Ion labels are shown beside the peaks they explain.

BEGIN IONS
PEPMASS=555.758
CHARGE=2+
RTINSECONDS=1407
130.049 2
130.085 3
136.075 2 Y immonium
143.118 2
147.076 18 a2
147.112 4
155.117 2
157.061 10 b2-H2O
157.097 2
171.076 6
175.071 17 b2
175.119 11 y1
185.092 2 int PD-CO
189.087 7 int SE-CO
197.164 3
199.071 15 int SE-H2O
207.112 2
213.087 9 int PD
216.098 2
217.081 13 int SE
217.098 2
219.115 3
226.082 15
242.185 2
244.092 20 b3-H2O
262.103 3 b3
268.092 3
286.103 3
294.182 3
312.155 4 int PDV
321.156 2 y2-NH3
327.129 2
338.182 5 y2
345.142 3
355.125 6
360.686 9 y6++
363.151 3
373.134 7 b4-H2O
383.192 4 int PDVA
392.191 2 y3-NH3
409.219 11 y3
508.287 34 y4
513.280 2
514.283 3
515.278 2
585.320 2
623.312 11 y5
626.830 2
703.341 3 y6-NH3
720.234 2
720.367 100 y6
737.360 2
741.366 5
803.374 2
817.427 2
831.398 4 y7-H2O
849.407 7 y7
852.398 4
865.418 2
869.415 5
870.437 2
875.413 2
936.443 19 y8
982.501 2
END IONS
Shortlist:
1) SSSEPDVAYR: 99%
Modifications: none
Formula: C46H71N13O19
Calculated monoisotopic mass: 1109.4989 Da
Neutral mass: 1109.501 Da
Order not fixed by the main ion series: none

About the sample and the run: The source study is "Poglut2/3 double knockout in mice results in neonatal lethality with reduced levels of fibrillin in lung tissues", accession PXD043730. Sample: Mus musculus. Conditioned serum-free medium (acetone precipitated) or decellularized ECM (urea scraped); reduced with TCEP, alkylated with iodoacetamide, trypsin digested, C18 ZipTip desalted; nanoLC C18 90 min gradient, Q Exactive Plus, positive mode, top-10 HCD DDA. Enzyme used for proteolysis: trypsin. For these spectra the fragmentation method was HCD.